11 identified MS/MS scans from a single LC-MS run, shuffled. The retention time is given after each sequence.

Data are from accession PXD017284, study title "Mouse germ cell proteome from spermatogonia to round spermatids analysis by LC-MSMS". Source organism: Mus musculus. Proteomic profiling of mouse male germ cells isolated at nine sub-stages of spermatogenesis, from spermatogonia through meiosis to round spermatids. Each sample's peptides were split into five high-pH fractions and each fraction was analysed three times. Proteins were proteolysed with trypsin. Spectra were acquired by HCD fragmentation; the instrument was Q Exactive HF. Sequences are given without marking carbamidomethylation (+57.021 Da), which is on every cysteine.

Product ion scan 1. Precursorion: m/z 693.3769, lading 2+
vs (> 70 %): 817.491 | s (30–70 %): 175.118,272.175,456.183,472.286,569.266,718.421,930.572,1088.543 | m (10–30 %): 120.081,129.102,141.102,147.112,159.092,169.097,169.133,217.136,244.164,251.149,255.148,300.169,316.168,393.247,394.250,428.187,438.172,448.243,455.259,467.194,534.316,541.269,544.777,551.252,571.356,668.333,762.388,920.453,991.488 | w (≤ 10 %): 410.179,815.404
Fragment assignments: 175.118 [y1 +R]; 472.286 [y4 +PSL]; 571.356 [y5 +V]; 718.421 [y6 +F]; 817.491 [y7 +V]; 930.572 [y8 +L]; 534.316 [y9++ +H]; 456.183 [b5]; 569.266 [b6 +L]; 668.333 [b7 +V]; 815.404 [b8 +F]; 455.259 [y4-NH3]; 438.172 [b5-H2O]; 551.252 [b6-H2O]; 428.187 [a5]; 541.269 [a6]; 251.149 [internal HL]; 120.081 [immonium F]
Plausible peptides: {"SSGSHLVFVPSLR": "secure, 99%"}
Likely interfering peptide: WLPAGTGPQAFSR (2+, m/z 694.36): 300.169 [b2]; 762.388 [y7]; 920.453 [y9]; 991.488 [y10]; 1088.543 [y11]
Recorded at 57.1 min

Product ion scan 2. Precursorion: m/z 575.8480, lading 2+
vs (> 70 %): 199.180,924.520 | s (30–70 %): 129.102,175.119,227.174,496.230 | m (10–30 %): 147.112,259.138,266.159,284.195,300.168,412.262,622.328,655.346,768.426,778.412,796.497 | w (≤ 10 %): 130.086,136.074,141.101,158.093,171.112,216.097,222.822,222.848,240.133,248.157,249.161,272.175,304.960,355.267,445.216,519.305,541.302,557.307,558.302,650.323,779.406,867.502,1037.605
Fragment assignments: 147.112 [y1 +K]; 412.262 [y3 +HK]; 541.302 [y4 +E]; 655.346 [y5 +N]; 768.426 [y6 +I]; 867.502 [y7 +V]; 924.520 [y8 +G]; 1037.605 [y9 +I]; 519.305 [y9++]; 227.174 [b2 +II]; 284.195 [b3 +G]; 129.102 [y1-H2O]; 130.086 [y1-NH3]; 199.180 [a2]; 171.112 [internal IG]; 266.159 [internal HK]
Plausible peptides: {"IIGVINEHKK": "secure, 99%"}
Recorded at 20.5 min

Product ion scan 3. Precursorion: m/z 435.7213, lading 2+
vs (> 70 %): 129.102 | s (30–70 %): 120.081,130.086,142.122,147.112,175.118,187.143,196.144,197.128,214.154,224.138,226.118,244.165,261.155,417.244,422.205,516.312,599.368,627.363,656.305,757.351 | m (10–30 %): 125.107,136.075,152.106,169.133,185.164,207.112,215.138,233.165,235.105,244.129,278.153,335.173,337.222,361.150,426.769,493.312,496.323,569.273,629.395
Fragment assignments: 147.112 [y1 +K]; 278.153 [y2 +M]; 335.173 [y3 +G]; 422.205 [y4 +S]; 569.273 [y5 +F]; 656.305 [y6 +S]; 757.351 [y7 +T]; 215.138 [b2 +LT]; 129.102 [y1-H2O]; 130.086 [y1-NH3]; 197.128 [b2-H2O]; 187.143 [a2]; 120.081 [immonium F]
Plausible peptides: {"LTSFSGMK": "secure, 99%"}
Recorded at 33.2 min

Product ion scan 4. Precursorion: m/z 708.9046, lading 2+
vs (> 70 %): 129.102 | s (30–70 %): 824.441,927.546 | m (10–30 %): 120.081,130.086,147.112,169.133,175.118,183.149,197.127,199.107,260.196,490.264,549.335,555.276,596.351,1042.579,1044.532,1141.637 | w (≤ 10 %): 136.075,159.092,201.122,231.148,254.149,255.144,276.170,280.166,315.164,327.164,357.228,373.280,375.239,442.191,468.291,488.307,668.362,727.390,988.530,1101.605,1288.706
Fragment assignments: 147.112 [y1 +K]; 260.196 [y2 +L]; 373.280 [y3 +L]; 488.307 [y4 +D]; 927.546 [y9]; 1042.579 [y10 +D]; 1141.637 [y11 +V]; 1288.706 [y12 +F]; 276.170 [b2 +KF]; 375.239 [b3 +V]; 490.264 [b4 +D]; 1044.532 [b10]; 129.102 [y1-H2O]; 130.086 [y1-NH3]; 357.228 [b3-H2O]; 327.164 [internal PSAA]; 555.276 [internal PSAALD]; 120.081 [immonium F]
Plausible peptides: {"KFVDPSAALDLLK": "secure, 99%"}
Recorded at 75.6 min

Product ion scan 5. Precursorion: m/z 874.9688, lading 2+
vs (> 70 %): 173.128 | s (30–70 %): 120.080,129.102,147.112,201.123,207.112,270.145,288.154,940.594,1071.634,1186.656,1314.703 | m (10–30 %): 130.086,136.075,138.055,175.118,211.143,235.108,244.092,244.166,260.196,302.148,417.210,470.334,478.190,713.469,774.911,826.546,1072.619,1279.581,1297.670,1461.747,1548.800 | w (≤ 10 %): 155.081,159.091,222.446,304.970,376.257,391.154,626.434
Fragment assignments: 147.112 [y1 +K]; 260.196 [y2 +L]; 470.334 [y4 +PL]; 626.434 [y5 +R]; 713.469 [y6 +S]; 826.546 [y7 +L]; 940.594 [y8 +N]; 1071.634 [y9 +M]; 1186.656 [y10 +D]; 1314.703 [y11 +Q]; 1548.800 [y13 +SF]; 774.911 [y13++]; 201.123 [b2 +SL]; 288.154 [b3 +S]; 129.102 [y1-H2O]; 130.086 [y1-NH3]; 270.145 [b3-H2O]; 417.210 [b4-H2O]; 173.128 [a2]; 207.112 [internal SF-CO]; 211.143 [internal PL]; 235.108 [internal SF]; 244.092 [internal QD]; 478.190 [internal SFQD]; 120.080 [immonium F]
Plausible peptides: {"SLSFQDMNLSRPLLK": "secure, 99%"}
Recorded at 70.8 min

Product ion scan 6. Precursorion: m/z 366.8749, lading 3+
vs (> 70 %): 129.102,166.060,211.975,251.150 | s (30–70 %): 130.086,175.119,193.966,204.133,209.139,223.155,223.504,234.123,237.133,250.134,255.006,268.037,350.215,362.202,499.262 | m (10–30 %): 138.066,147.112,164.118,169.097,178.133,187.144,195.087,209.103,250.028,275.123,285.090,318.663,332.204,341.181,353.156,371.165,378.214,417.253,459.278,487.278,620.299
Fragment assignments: 147.112 [y1 +K]; 204.133 [y2 +G]; 362.202 [y4 +GT]; 499.262 [y5 +H]; 250.134 [y5++]; 318.663 [y6++ +H]; 251.150 [b2 +IH]; 350.215 [b3 +V]; 129.102 [y1-H2O]; 130.086 [y1-NH3]; 332.204 [b3-H2O]; 223.155 [a2]; 353.156 [internal HGTG]; 487.278 [internal HVLH]
Plausible peptides: {"IHVLHHGTGK": "secure, 99%"}
Recorded at 12.4 min

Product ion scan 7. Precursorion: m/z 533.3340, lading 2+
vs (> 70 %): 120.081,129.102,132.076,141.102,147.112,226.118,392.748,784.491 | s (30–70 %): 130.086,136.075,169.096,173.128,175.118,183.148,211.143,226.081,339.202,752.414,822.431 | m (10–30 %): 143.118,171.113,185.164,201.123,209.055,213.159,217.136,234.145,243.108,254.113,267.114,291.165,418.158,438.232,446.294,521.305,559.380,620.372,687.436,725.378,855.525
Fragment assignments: 147.112 [y1 +K]; 446.294 [y4 +VTV]; 559.380 [y5 +I]; 687.436 [y6 +Q]; 784.491 [y7 +P]; 392.748 [y7++]; 855.525 [y8 +A]; 211.143 [b2 +LP]; 620.372 [b6]; 129.102 [y1-H2O]; 130.086 [y1-NH3]; 183.148 [a2]; 339.202 [internal PQI]
Plausible peptides: {"LPAPQIVTVK": "secure, 99%"}
Recorded at 46.5 min

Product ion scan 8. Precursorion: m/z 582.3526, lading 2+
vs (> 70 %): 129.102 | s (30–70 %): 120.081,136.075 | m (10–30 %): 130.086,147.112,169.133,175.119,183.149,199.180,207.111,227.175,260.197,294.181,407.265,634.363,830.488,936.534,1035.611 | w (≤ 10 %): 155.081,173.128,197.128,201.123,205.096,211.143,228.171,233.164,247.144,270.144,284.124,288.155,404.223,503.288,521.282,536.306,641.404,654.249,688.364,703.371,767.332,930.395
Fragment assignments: 147.112 [y1 +K]; 260.197 [y2 +L]; 407.265 [y3 +F]; 536.306 [y4 +E]; 936.534 [y8]; 1035.611 [y9 +V]; 228.171 [b2 +KV]; 129.102 [y1-H2O]; 130.086 [y1-NH3]; 211.143 [b2-NH3]; 270.144 [internal SSL-H2O]; 288.155 [internal SSL]; 503.288 [internal LIEF]; 120.081 [immonium F]
Plausible peptides: {"KVSSLIEFLK": "secure, 99%"}
Recorded at 66.5 min

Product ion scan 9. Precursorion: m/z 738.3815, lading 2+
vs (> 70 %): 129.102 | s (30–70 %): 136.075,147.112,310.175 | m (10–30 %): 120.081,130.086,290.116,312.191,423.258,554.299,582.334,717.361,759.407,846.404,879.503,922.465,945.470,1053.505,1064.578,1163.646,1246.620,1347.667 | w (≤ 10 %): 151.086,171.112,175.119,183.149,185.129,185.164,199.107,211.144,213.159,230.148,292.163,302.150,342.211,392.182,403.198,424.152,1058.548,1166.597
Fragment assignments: 147.112 [y1 +K]; 310.175 [y2 +Y]; 423.258 [y3 +L]; 554.299 [y4 +M]; 717.361 [y5 +Y]; 846.404 [y6 +E]; 945.470 [y7 +V]; 1058.548 [y8 +L]; 1246.620 [y10 +GM]; 1347.667 [y11 +T]; 230.148 [b2 +KT]; 759.407 [b7]; 922.465 [b8 +Y]; 1053.505 [b9 +M]; 1166.597 [b10 +L]; 129.102 [y1-H2O]; 130.086 [y1-NH3]; 292.163 [y2-H2O]; 185.164 [internal LV-CO]; 213.159 [internal LV]; 290.116 [internal TGM]; 302.150 [internal GML]; 392.182 [internal VEY]; 403.198 [internal TGML]; 424.152 [internal EYM]; 136.075 [immonium Y]
Plausible peptides: {"KTGMLVEYMLYK": "secure, 99%"}
Recorded at 66.2 min

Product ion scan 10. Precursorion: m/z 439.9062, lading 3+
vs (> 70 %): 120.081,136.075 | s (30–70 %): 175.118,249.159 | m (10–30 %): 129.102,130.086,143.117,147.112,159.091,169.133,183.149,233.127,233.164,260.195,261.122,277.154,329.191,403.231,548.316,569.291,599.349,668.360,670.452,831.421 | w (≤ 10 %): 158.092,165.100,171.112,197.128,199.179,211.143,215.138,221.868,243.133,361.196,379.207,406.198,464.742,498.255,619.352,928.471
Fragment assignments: 175.118 [y1 +R]; 361.196 [y2 +W]; 498.255 [y3 +H]; 569.291 [y4 +A]; 668.360 [y5 +V]; 831.421 [y6 +Y]; 928.471 [y7 +P]; 464.742 [y7++]; 277.154 [b2 +YL]; 158.092 [y1-NH3]; 249.159 [a2]; 143.117 [internal VA-CO]; 171.112 [internal VA]; 183.149 [internal LP-CO]; 211.143 [internal LP]; 233.127 [internal PY-CO]; 261.122 [internal PY]; 136.075 [immonium Y]; 159.091 [immonium W]
Plausible peptides: {"YLLPYVAHWR": "secure, 99%"}
Recorded at 68.6 min

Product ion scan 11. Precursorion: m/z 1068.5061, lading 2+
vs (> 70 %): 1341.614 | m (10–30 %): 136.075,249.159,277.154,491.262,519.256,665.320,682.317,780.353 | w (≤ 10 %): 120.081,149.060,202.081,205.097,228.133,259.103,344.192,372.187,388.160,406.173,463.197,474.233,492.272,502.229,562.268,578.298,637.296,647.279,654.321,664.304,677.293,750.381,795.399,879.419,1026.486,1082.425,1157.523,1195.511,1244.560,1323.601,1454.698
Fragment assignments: 491.262 [y4]; 578.298 [y5 +S]; 665.320 [y6 +S]; 780.353 [y7 +D]; 879.419 [y8 +V]; 1026.486 [y9 +F]; 1157.523 [y10 +M]; 1244.560 [y11 +S]; 1341.614 [y12 +P]; 1454.698 [y13 +I]; 277.154 [b2 +IY]; 682.317 [b6]; 795.399 [b7 +I]; 474.233 [y4-NH3]; 1323.601 [y12-H2O]; 664.304 [b6-H2O]; 249.159 [a2]; 654.321 [a6]; 202.081 [internal SN]; 205.097 [internal FG]; 228.133 [internal NI]; 259.103 [internal GSN]; 372.187 [internal GSNI]; 406.173 [internal FGSN]; 463.197 [internal PSMF]; 562.268 [internal PSMFV]; 677.293 [internal PSMFVD]; 120.081 [immonium F]; 136.075 [immonium Y]
Plausible peptides: {"IYFGSNIPSMFVDSSCALK": "secure, 99%"}
Recorded at 80.9 min